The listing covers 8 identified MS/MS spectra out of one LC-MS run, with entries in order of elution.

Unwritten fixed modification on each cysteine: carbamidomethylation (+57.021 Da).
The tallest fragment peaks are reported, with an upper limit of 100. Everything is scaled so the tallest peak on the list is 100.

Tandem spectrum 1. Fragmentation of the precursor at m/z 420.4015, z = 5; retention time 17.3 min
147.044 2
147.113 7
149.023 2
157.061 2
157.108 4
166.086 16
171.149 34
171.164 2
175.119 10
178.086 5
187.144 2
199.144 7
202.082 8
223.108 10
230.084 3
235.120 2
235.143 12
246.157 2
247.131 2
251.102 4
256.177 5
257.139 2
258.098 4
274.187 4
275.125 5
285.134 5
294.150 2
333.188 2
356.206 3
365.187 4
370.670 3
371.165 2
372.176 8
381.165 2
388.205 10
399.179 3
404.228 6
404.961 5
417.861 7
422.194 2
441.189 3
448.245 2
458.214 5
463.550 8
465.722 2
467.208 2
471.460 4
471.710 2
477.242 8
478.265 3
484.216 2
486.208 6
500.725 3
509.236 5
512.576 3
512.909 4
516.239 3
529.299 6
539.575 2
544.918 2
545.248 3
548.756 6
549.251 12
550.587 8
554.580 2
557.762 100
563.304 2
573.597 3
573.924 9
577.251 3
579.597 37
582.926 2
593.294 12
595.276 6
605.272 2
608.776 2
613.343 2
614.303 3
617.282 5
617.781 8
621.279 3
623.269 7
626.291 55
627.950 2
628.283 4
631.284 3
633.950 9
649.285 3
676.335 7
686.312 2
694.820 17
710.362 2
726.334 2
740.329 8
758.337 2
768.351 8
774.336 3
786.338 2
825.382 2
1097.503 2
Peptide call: VVYSNFHHPSRCHGSSAR [99%]
Fragment ions: {"157.108": "y1-18", "171.149": "a2", "175.119": "y1", "199.144": "b2", "202.082": "internal-SN", "223.108": "internal-YS-28", "235.120": "internal-HP", "246.157": "y2", "247.131": "internal-HH-28", "251.102": "internal-YS", "257.139": "internal-FH-28", "275.125": "internal-HH", "285.134": "internal-FH", "333.188": "y3", "372.176": "y10^3", "399.179": "internal-NFH", "417.861": "y11^3", "422.194": "internal-FHH", "463.550": "y12^3", "465.722": "y8^2", "477.242": "y5", "486.208": "internal-SNFH", "500.725": "y9-17^2", "509.236": "y9^2", "512.576": "y13^3", "512.909": "y13^3 13C", "548.756": "y10-18^2", "549.251": "y10-17^2", "550.587": "y14^3", "557.762": "y10^2", "579.597": "y15^3", "614.303": "y6", "617.282": "y11-18^2", "617.781": "y11-17^2", "626.291": "y11^2", "633.950": "y16^3", "686.312": "y12-17^2", "694.820": "y12^2", "768.351": "y13^2", "774.336": "y7", "825.382": "y14^2", "1097.503": "y10-17"}

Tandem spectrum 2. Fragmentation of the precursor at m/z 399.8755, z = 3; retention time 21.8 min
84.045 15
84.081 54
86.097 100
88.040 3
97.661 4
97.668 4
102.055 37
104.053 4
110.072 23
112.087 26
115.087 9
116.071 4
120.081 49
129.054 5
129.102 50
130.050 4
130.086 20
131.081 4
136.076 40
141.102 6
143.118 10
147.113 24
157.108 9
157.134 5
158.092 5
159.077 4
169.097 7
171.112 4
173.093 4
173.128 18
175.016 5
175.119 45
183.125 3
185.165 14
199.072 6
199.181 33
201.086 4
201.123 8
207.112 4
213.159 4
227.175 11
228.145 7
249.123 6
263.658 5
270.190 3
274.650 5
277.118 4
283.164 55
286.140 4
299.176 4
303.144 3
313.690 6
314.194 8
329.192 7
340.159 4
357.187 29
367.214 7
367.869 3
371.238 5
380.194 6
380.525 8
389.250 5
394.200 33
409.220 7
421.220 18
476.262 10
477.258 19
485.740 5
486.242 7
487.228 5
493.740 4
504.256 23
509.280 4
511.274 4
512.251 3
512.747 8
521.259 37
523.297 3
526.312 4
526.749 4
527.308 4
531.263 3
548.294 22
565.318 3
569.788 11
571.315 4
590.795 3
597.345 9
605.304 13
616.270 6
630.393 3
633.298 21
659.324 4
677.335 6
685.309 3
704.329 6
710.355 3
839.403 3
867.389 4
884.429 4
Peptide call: RAEFEAYRR [99%]
Fragment ions: {"84.045": "imm E-18", "102.055": "imm E", "112.087": "imm R-17", "120.081": "imm F", "136.076": "imm Y", "157.108": "y1-18", "158.092": "y1-17", "175.119": "y1", "228.145": "b2", "274.650": "y4-17^2", "283.164": "y4^2", "314.194": "y2-17", "329.192": "a3", "340.159": "b3-17", "357.187": "b3", "394.200": "parent-17^3", "421.220": "y6^2", "476.262": "a4", "477.258": "y3-17", "485.740": "y7^2", "486.242": "b4-18", "487.228": "b4-17", "504.256": "b4", "512.251": "b8^2", "512.747": "y8-17^2", "521.259": "y8^2", "548.294": "y4-17", "565.318": "y4", "605.304": "a5", "616.270": "b5-17", "633.298": "b5", "677.335": "y5-17", "704.329": "b6", "839.403": "a7", "867.389": "b7"}

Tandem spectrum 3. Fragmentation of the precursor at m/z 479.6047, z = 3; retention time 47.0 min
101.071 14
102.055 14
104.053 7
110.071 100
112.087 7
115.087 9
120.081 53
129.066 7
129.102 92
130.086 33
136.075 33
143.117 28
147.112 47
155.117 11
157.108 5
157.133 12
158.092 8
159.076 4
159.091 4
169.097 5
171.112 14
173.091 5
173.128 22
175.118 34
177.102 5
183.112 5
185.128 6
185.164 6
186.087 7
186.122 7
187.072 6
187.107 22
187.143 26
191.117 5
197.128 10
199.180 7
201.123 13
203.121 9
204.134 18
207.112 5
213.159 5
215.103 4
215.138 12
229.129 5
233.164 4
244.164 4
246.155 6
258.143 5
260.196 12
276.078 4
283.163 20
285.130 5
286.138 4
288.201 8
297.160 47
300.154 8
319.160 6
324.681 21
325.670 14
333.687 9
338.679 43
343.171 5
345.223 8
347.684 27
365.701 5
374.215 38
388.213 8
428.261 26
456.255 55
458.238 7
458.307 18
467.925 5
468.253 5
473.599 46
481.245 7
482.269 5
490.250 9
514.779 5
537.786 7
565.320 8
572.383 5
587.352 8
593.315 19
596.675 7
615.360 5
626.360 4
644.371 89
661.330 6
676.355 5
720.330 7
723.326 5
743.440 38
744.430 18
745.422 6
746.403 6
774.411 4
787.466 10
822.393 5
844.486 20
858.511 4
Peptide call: REGIHTVGELVAR [99%]
Fragment ions: {"102.055": "imm E", "110.071": "imm H", "112.087": "imm R-17", "143.117": "internal-GI-28", "157.108": "y1-18", "158.092": "y1-17", "159.076": "internal-EG-28", "171.112": "internal-GI", "173.128": "internal-TV-28", "175.118": "y1", "183.112": "internal-TV-18", "185.164": "internal-LV-28", "187.072": "internal-EG", "201.123": "internal-TV", "213.159": "internal-LV", "229.129": "y2-17", "246.155": "y2", "258.143": "internal-TVG", "286.138": "internal-VGE", "297.160": "b5^2", "300.154": "internal-EGI", "338.679": "b6-18^2", "343.171": "b3", "345.223": "y3", "347.684": "b6^2", "388.213": "b7-18^2", "428.261": "a4", "456.255": "b4", "458.307": "y4", "473.599": "parent-18^3", "481.245": "b9-18^2", "482.269": "y9-18^2", "490.250": "b9^2", "537.786": "b10-18^2", "565.320": "a5", "587.352": "y5", "593.315": "b5", "626.360": "y6-18", "644.371": "y6", "676.355": "b6-18", "743.440": "y7", "844.486": "y8"}

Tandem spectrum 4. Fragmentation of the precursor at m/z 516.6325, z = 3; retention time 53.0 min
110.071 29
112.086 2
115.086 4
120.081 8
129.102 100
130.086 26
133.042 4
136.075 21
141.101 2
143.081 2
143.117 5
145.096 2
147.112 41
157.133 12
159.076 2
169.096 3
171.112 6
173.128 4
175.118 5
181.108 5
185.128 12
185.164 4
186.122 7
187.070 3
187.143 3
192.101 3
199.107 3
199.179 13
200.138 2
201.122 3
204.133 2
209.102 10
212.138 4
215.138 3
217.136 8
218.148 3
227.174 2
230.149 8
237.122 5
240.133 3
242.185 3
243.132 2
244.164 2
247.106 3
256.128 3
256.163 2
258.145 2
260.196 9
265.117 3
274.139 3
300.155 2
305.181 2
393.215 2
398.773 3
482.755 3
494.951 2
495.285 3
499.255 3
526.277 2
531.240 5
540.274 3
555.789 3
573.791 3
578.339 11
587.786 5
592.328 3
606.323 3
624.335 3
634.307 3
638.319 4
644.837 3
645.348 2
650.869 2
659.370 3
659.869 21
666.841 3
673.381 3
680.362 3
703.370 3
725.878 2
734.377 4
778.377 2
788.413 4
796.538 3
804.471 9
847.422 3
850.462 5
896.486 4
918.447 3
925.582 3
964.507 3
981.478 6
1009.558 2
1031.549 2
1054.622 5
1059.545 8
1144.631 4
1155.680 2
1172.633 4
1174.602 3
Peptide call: TKYTEEVRPALLK [99%]
Fragment ions: {"112.086": "imm R-17", "129.102": "y1-18", "130.086": "y1-17", "136.075": "imm Y", "147.112": "y1", "187.143": "y3^2", "212.138": "b2-18", "230.149": "b2", "242.185": "y2-18", "260.196": "y2", "393.215": "b3", "398.773": "y7^2", "578.339": "y10^2", "650.869": "y11-18^2", "659.869": "y11^2", "796.538": "y7", "925.582": "y8", "1054.622": "y9", "1155.680": "y10"}

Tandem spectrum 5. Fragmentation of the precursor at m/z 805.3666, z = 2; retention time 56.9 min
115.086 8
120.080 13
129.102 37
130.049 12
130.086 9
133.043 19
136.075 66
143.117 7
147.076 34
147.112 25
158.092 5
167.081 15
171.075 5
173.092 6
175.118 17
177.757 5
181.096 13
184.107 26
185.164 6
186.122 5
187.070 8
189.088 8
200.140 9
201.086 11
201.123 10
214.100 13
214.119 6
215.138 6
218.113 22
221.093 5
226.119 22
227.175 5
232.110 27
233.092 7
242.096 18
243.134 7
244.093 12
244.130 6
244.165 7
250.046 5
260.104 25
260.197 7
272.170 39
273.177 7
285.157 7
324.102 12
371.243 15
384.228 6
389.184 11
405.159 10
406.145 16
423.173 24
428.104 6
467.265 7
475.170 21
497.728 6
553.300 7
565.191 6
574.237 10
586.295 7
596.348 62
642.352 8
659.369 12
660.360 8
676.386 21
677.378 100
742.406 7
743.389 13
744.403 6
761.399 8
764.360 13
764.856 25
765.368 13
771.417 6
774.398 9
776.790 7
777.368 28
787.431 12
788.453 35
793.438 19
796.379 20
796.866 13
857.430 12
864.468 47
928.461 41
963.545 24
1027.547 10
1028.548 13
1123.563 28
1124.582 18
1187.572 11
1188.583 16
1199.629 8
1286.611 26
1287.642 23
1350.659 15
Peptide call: QMYCVANM[Oxidation]PGAVPR [99%]
Fragment ions: {"133.043": "imm C(cam)", "136.075": "imm Y", "158.092": "y1-17", "175.118": "y1", "226.119": "internal-PGA", "232.110": "a2", "242.096": "b2-18", "260.104": "b2", "272.170": "y2", "285.157": "internal-VAN", "371.243": "y3", "405.159": "b3-18", "406.145": "b3-17", "423.173": "b3", "565.191": "b4-18", "596.348": "y6", "743.389": "y7", "796.866": "parent-17^2", "857.430": "y8", "864.468": "y9-64", "928.461": "y9", "1027.547": "y10", "1123.563": "y11-64", "1187.572": "y11", "1188.583": "y11 13C"}

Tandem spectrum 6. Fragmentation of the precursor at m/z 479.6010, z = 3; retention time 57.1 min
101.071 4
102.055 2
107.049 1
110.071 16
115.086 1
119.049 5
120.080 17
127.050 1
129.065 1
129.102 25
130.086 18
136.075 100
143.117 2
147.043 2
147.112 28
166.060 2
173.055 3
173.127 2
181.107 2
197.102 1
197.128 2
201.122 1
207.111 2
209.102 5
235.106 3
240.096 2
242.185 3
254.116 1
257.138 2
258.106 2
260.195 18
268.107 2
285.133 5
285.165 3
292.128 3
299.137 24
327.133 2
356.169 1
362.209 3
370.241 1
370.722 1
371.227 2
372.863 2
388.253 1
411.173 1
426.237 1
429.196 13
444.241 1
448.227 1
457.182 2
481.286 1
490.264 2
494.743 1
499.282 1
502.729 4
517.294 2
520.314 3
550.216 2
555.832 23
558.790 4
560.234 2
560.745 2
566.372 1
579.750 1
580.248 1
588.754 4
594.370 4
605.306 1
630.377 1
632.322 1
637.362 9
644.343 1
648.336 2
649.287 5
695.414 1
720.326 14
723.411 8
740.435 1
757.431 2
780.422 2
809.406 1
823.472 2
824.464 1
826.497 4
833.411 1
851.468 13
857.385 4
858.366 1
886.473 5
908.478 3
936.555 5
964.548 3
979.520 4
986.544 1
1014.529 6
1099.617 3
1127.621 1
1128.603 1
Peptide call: YYAGRPVIEQIK [99%]
Fragment ions: {"101.071": "imm Q", "102.055": "imm E", "129.065": "internal-AG", "129.102": "y1-18", "130.086": "y1-17", "136.075": "imm Y", "147.112": "y1", "197.128": "internal-PV", "207.111": "internal-YA-28", "235.106": "internal-YA", "240.096": "internal-EQ-18", "242.185": "y2-18", "258.106": "internal-EQ", "260.195": "y2", "285.165": "internal-AGR", "292.128": "internal-YAG", "299.137": "a2", "327.133": "b2", "370.241": "y3-18", "371.227": "y3-17", "388.253": "y3", "448.227": "internal-YAGR", "499.282": "y4-18", "517.294": "y4", "520.314": "y9^2", "555.832": "y10^2", "630.377": "y5", "637.362": "y11^2", "826.497": "y7"}

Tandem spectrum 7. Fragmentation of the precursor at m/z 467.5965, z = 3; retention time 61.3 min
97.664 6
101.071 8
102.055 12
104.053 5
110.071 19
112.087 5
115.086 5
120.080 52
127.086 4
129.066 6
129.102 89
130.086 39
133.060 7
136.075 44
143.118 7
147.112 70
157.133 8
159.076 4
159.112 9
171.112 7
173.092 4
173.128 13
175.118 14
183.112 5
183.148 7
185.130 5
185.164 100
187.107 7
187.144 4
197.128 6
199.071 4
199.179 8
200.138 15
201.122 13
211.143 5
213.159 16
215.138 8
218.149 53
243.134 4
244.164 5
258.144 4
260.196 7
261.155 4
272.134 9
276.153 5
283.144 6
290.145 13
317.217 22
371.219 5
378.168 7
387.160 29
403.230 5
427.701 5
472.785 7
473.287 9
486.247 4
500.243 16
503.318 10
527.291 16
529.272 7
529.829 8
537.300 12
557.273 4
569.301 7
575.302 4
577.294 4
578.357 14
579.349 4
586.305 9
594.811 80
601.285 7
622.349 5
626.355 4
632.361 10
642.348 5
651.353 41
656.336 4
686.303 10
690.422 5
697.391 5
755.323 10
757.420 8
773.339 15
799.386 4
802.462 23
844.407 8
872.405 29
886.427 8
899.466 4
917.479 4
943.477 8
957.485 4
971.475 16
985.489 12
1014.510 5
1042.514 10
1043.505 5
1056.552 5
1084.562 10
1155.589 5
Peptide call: VIDRDGIESVVAK [99%]
Fragment ions: {"102.055": "imm E", "112.087": "imm R-17", "129.102": "y1-18", "130.086": "y1-17", "143.118": "internal-GI-28", "147.112": "y1", "159.112": "y3^2", "171.112": "internal-GI", "185.164": "a2", "187.107": "internal-SV", "200.138": "y2-18", "201.122": "y2-17", "213.159": "b2", "215.138": "internal-IE-28", "218.149": "y2", "243.134": "internal-IE", "272.134": "internal-DR", "317.217": "y3", "387.160": "internal-DRD", "500.243": "internal-IDRD", "503.318": "y5", "537.300": "y10^2", "586.305": "y11-17^2", "594.811": "y11^2", "632.361": "y6", "642.348": "y12-18^2", "651.353": "y12^2", "656.336": "b6", "802.462": "y8", "985.489": "b9", "1084.562": "b10"}

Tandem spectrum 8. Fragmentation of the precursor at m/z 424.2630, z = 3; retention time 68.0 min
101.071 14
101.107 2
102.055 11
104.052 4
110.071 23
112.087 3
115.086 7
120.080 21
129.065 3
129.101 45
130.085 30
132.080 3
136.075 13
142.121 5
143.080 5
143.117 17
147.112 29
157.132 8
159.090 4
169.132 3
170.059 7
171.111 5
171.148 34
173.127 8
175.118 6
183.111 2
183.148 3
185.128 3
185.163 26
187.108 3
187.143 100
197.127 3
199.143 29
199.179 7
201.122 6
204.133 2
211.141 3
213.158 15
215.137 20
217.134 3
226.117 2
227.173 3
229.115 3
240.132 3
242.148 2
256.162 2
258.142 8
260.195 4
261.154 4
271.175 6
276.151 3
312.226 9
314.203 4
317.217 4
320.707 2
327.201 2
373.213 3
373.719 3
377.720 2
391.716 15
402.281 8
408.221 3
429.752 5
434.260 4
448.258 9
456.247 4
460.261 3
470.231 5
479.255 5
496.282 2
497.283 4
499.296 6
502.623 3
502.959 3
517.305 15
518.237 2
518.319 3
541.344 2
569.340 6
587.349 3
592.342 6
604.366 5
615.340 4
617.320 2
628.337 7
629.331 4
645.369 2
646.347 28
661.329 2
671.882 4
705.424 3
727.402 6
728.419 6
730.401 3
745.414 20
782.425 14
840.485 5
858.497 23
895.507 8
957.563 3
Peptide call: TIVVLVEDRVK [99%]
Fragment ions: {"101.107": "imm K", "102.055": "imm E", "112.087": "imm R-17", "129.101": "y1-18", "130.085": "y1-17", "147.112": "y1", "187.143": "a2", "197.127": "b2-18", "215.137": "b2", "312.226": "internal-IVV", "314.203": "b3", "373.213": "y6^2", "402.281": "y3", "429.752": "y7^2", "499.296": "y4-18", "517.305": "y4", "628.337": "y5-18", "646.347": "y5", "727.402": "y6-18", "745.414": "y6", "840.485": "y7-18", "858.497": "y7", "957.563": "y8"}

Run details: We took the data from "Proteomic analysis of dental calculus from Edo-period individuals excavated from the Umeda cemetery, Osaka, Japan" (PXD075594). Experimental condition: organism: Homo sapiens; material: dental calculus (archaeological). Proteolytic enzyme: trypsin. Spectra were recorded on Q Exactive Plus using HCD fragmentation.